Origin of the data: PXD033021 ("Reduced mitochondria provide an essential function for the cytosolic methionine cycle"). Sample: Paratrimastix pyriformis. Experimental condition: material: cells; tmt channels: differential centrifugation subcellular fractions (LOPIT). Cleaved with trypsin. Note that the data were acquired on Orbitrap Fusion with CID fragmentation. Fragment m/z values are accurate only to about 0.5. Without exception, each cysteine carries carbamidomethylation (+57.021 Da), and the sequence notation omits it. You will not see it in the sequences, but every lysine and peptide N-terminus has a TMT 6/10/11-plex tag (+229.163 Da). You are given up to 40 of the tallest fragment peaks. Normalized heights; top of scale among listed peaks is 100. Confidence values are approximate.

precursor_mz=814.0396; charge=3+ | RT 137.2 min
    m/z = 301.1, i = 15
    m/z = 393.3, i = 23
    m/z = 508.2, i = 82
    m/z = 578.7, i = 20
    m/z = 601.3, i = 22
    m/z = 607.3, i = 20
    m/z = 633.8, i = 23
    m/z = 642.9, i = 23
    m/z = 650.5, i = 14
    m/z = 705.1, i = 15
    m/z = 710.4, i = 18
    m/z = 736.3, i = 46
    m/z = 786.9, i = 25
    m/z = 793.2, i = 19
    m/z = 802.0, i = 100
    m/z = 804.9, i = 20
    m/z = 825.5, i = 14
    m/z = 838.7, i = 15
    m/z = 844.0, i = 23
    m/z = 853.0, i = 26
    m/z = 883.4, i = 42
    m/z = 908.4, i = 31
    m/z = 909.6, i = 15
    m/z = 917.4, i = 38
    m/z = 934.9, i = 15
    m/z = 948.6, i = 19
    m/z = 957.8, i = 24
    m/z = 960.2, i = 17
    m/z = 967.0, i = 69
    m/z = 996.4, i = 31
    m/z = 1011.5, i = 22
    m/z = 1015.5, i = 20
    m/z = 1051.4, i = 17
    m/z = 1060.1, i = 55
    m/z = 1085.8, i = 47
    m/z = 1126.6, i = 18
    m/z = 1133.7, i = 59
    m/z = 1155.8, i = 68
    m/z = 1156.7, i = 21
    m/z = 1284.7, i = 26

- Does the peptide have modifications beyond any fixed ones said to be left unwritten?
  Yes, oxidation on M13.

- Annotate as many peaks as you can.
  y3+ +AFR: 393.3
y4+ +D: 508.2
y5+ +V: 607.3
y6+ +E: 736.3
y7+ +M[Oxidation]: 883.4
y8+ +L: 996.4
y9++ +C: 578.7
b4+: 710.4
b5+ +D: 825.5
b7+ +GE: 1011.5
b8+ +D: 1126.6
b10+ +GT: 1284.7
b10++: 642.9
b13++ +CLM[Oxidation]: 853.0
b14++ +E: 917.4
b15++ +V: 967.0
b17++ +DA: 1060.1
b18++ +F: 1133.7
b10-H2O++: 633.8
b13-H2O++: 844.0
b14-H2O++: 908.4
b15-H2O++: 957.8
b16-H2O++: 1015.5

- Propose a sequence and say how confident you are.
  FGLYDGEDGTCLM[Oxidation]EVDAFR
Probability correct: 99%

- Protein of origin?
  Narbonolide/10-deoxymethynolide synthase PikA1 (PAPYR_8948, A0ABQ8U9J5), residues 12853 to 12871.